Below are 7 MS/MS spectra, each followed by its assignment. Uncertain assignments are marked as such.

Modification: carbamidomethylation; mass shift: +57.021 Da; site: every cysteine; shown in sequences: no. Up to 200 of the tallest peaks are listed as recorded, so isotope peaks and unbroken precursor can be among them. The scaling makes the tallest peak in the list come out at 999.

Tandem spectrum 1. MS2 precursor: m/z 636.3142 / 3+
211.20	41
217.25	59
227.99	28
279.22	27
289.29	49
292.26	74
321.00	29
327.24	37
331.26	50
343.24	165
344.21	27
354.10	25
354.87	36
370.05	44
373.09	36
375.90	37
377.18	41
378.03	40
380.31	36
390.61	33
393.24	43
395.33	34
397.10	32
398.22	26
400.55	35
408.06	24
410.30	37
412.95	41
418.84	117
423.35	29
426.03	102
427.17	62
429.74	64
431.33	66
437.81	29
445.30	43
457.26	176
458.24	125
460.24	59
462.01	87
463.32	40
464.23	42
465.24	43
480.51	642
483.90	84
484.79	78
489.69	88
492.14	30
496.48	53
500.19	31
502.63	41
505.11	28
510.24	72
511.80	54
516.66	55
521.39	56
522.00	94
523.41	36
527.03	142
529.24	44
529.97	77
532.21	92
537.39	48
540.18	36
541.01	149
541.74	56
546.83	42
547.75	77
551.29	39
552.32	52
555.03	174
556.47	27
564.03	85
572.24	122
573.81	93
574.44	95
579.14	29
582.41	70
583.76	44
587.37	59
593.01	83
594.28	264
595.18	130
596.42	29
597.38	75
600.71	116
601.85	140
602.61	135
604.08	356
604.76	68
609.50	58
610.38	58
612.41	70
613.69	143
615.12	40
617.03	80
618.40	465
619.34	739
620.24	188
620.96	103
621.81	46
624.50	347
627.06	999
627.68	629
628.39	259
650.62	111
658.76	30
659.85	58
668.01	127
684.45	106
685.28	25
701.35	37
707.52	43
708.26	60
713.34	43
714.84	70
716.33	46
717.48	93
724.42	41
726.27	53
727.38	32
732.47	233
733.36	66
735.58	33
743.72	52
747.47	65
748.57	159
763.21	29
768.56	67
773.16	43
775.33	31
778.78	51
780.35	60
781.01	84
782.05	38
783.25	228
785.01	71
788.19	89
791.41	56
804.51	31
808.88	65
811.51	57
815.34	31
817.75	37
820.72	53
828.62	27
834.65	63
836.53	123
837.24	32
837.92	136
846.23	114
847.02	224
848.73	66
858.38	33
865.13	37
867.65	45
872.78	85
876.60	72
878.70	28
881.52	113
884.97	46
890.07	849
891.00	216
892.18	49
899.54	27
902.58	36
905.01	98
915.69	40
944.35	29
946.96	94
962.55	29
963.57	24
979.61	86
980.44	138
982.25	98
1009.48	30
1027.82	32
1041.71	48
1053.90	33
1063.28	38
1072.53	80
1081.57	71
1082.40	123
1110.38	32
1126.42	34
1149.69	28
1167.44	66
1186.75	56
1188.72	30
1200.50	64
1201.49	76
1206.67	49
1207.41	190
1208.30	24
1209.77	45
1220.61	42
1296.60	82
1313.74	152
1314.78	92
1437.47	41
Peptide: KSEVEQPSGEELHNPAR, 98%
Precursor mass error: +1.4 ppm
Bonds covered: 9 of 16
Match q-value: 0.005
From protein: 26S proteasome non-ATPase regulatory subunit 1 homolog (KP509_24G027100, A0A8T2RTB6)
Explained peaks:
343.24 y3
418.84 y7^2+
457.26 y4
594.28 y5
595.18 y5 iso1
600.71 b11^2+
604.08 y11^2+
668.01 y12^2+
701.35 b6
732.47 y13^2+
783.25 b14^2+
836.53 y7
890.07 y16^2+
1200.50 b11
1206.67 y11
1313.74 b12
1314.78 b12 iso1

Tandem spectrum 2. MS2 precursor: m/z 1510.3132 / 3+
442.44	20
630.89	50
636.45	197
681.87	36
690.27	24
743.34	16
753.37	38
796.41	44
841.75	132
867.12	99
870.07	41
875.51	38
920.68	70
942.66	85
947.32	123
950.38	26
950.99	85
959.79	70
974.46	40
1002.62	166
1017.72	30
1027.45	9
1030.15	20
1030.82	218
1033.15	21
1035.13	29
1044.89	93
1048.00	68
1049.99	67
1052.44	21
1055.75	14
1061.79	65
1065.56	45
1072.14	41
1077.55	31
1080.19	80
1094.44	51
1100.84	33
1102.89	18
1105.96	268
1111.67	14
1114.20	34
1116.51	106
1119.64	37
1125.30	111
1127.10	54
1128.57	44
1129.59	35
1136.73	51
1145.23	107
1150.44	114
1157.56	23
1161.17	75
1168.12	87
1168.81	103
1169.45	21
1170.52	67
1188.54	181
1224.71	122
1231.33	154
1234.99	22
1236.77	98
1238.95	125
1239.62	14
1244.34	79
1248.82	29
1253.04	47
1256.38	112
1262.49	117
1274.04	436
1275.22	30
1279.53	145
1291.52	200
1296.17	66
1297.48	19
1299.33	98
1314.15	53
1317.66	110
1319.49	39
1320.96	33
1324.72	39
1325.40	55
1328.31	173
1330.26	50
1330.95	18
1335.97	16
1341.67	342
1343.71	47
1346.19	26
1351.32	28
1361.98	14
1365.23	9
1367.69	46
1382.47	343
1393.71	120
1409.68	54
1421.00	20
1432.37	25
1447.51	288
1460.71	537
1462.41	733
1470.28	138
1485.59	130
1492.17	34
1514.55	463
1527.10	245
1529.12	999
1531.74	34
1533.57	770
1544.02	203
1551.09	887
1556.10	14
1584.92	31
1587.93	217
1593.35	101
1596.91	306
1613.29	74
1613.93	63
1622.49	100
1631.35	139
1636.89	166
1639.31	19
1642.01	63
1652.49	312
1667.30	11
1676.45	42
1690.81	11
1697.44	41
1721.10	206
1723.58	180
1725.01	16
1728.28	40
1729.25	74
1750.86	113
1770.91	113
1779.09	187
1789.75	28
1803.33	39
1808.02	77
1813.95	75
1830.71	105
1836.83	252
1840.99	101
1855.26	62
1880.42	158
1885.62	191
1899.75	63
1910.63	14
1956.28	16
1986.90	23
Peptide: none found

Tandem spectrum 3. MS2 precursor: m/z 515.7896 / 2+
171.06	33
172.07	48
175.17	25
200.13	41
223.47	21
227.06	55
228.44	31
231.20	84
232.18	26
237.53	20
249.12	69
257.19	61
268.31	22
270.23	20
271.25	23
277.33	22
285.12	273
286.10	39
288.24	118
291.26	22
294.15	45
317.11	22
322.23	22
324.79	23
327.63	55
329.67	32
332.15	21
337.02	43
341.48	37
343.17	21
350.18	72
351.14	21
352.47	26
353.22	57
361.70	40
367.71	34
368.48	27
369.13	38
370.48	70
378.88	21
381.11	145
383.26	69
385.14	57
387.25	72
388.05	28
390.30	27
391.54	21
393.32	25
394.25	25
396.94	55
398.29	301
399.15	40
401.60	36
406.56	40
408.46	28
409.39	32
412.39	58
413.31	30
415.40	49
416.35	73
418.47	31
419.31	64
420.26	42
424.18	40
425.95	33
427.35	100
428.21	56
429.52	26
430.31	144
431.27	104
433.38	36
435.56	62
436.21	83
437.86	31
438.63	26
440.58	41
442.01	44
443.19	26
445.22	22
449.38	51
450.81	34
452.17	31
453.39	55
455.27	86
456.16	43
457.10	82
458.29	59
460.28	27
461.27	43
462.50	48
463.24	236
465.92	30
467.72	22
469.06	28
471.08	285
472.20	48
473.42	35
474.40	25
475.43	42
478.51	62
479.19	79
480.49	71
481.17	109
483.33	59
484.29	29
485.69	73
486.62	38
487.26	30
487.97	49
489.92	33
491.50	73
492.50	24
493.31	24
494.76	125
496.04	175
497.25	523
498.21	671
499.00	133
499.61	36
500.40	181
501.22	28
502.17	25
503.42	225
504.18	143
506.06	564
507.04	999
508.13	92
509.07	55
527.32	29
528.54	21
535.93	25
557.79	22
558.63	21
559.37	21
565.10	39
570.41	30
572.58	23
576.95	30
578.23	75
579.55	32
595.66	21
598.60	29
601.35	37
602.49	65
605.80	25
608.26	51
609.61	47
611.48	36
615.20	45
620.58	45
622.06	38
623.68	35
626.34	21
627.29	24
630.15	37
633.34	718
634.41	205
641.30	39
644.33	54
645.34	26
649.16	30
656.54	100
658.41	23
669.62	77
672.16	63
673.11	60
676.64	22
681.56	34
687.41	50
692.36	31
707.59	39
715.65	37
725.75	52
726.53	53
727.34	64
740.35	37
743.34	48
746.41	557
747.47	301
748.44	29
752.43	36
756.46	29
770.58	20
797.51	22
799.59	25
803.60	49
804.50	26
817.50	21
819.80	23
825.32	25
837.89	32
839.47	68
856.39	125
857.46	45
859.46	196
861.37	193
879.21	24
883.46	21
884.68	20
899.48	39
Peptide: GIGGM[Oxidation]TLPLR, 40% / LGNIEEAKR via the M+1 peak, 30%
Different peptides fit this precursor.
Explained peaks (first sequence):
171.06 b2
200.13 a3
285.12 b4
288.24 y2
498.21 y4
507.04 parent-18^2+
743.34 b8
746.41 y6
747.47 y6 iso1
856.39 b9
857.46 b9 iso1

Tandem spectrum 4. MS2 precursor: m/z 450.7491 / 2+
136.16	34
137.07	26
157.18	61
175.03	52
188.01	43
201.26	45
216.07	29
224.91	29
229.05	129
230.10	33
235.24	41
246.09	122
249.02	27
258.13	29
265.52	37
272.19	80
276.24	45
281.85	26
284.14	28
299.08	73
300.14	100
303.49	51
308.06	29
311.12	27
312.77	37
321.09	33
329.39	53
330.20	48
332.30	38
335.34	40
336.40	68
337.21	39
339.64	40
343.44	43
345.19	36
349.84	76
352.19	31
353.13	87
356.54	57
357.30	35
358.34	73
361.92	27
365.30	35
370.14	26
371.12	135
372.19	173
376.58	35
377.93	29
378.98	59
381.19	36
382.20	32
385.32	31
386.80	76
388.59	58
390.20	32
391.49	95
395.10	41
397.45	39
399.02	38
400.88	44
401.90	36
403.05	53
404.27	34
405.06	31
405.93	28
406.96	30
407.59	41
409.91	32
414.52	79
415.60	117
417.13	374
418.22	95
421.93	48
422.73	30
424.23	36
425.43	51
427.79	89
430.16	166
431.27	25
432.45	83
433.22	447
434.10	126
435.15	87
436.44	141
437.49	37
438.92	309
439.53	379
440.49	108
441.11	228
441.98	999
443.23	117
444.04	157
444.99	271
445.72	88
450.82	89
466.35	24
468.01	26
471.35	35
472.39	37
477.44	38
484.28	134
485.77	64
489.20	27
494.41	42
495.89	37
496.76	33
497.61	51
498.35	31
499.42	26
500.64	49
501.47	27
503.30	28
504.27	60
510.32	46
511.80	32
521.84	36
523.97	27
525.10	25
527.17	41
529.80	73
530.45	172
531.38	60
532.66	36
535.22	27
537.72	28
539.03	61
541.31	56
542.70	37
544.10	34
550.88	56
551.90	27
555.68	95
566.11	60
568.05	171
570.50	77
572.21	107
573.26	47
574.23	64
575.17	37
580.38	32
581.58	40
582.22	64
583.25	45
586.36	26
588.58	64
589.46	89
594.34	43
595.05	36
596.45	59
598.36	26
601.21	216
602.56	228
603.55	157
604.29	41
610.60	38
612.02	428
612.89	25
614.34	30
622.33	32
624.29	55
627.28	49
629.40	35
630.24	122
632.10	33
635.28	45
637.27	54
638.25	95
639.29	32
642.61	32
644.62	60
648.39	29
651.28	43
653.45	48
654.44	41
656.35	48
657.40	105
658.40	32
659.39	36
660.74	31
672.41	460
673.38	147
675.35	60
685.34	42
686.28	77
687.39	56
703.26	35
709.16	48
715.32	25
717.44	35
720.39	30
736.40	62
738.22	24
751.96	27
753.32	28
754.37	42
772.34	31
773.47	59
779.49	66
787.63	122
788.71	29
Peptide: IDAAINQR, 95%
Precursor mass error: +1.3 ppm
Bonds covered: 4 of 7
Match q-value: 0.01
From protein: protein disulfide-isomerase (KP509_27G067600, A0A8T2RJQ5)
Explained peaks:
229.05 b2
272.19 a3
300.14 b3
353.13 b4-18
371.12 b4
417.13 y3
418.22 y3 iso1
441.98 parent-18^2+
484.28 b5
530.45 y4
531.38 y4 iso1
601.21 y5
672.41 y6
673.38 y6 iso1

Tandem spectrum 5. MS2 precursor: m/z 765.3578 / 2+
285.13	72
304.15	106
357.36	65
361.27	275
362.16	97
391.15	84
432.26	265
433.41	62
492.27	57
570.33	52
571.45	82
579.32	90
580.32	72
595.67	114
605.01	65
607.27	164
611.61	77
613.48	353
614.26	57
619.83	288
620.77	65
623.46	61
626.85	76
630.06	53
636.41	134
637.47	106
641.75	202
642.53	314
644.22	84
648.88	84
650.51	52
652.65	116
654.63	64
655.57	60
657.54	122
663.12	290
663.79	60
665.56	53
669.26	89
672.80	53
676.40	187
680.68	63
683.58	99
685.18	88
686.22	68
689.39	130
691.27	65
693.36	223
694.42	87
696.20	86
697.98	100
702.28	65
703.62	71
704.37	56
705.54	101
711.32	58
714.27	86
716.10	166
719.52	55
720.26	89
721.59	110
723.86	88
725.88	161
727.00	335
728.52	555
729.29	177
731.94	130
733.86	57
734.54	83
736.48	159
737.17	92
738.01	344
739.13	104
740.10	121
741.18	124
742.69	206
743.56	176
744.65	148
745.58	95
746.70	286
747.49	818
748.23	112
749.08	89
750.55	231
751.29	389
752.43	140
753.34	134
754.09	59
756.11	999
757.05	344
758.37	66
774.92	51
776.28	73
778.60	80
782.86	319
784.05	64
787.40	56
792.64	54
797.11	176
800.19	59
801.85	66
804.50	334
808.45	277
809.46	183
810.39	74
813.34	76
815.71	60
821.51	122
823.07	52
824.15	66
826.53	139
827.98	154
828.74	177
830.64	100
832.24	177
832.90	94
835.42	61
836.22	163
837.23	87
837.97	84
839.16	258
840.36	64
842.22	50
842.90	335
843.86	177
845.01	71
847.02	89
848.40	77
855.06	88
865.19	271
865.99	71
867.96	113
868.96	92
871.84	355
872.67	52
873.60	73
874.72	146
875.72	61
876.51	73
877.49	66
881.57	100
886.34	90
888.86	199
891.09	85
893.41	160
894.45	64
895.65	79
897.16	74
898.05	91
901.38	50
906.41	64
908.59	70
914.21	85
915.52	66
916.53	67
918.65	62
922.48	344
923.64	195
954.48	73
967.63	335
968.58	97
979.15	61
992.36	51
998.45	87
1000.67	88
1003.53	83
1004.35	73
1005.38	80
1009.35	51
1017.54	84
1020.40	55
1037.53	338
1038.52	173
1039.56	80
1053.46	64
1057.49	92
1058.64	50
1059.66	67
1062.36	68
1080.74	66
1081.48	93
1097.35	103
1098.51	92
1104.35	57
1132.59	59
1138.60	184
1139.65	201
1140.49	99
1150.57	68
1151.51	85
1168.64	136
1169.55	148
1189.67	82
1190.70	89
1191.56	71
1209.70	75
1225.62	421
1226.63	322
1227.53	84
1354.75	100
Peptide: SCMIFSDKQANTK, 40%
Explained peaks:
492.27 b4
689.39 y6
756.11 parent-18^2+
787.40 y7-17
804.50 y7
1097.35 b9
1150.57 b10-18
1151.51 y10 or b10-17
1168.64 b10

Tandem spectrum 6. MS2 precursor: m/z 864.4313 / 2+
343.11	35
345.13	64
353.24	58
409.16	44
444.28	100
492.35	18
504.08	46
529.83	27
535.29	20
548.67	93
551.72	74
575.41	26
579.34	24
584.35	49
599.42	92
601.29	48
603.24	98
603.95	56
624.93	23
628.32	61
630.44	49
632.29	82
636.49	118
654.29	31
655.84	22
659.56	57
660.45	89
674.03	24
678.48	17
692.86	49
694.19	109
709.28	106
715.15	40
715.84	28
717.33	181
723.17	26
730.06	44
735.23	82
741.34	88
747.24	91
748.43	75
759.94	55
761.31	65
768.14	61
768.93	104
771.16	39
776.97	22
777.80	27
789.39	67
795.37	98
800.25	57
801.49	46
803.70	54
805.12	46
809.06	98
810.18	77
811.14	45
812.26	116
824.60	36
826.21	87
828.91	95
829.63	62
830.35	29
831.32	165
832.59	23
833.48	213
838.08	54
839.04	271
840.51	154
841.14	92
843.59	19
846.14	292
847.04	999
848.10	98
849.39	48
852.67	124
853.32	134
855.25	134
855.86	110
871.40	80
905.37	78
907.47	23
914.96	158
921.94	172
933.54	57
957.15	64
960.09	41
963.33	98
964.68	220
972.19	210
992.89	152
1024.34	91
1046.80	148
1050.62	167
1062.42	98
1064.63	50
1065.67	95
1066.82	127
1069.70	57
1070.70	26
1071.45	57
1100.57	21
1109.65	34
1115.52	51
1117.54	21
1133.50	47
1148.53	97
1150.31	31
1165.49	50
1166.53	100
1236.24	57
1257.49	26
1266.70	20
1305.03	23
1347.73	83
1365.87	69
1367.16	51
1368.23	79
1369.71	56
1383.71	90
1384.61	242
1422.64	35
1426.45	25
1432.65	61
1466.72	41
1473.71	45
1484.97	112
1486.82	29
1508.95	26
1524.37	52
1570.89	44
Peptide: not identified

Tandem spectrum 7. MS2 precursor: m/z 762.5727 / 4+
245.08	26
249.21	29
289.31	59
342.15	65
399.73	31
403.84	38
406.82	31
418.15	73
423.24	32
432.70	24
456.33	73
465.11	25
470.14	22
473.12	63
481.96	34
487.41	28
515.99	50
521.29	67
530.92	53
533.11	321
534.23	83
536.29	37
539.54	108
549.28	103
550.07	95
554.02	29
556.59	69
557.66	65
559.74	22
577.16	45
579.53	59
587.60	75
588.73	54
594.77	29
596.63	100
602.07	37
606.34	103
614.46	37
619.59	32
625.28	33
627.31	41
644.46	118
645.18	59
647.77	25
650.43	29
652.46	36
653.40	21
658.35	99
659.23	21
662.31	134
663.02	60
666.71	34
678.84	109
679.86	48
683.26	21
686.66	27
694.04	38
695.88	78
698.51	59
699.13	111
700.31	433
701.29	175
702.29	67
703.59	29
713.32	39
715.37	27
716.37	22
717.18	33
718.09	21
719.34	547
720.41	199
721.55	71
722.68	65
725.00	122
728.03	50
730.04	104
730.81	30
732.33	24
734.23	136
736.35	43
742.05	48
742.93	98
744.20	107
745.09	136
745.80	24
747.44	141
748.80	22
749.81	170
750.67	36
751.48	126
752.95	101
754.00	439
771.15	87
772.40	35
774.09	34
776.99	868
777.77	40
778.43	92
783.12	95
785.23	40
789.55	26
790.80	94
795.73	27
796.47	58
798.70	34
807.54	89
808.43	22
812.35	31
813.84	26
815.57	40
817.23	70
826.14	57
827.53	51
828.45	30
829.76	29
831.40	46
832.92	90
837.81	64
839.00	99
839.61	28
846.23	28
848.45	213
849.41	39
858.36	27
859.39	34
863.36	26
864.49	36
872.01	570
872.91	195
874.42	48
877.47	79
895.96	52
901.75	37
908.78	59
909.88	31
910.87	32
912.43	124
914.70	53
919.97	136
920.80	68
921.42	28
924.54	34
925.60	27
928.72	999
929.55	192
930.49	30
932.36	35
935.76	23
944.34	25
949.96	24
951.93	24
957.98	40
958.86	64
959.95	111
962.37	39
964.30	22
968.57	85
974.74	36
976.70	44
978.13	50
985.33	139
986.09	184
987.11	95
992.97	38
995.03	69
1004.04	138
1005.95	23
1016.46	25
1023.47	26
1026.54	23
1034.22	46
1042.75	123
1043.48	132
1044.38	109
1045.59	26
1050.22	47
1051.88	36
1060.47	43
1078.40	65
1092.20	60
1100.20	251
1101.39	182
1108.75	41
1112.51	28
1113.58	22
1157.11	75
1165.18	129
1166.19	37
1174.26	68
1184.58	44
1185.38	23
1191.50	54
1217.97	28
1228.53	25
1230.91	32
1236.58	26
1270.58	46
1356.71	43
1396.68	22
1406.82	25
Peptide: no peptide assigned

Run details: The sample was sourced from Ceratopteris richardii. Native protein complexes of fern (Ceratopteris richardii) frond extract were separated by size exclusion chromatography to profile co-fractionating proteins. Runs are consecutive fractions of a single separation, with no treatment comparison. Peptides were generated by digestion with trypsin. Spectra from Orbitrap Fusion. Fragments were measured at unit resolution, so match them within 0.5 m/z.